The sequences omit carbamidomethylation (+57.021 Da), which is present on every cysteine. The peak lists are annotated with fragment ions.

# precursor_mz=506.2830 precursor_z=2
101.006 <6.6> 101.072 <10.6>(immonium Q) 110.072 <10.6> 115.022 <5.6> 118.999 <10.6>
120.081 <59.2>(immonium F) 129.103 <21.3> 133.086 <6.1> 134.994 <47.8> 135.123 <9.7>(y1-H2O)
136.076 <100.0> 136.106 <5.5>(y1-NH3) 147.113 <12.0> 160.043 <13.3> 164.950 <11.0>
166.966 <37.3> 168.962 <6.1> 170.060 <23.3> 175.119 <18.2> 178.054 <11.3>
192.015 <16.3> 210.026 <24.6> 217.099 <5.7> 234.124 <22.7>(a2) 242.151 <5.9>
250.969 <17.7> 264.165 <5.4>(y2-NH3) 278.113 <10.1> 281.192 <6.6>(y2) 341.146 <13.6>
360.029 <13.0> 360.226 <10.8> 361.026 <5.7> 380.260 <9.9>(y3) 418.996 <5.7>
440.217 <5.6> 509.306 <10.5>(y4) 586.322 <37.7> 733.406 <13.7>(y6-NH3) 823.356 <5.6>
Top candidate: NFQIEVQK[Label:13C(6)]
Match probability: 65%
Next best: anything else [35%]

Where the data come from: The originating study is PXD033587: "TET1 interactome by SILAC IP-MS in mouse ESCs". Sample: Mus musculus. Sample conditions: material: embryonic stem cells; silac mix: Tet1 FLAG IP (light) vs empty vector IP (heavy). Proteins were proteolysed with trypsin. Fragment spectra were generated by HCD and measured on LTQ Orbitrap Velos.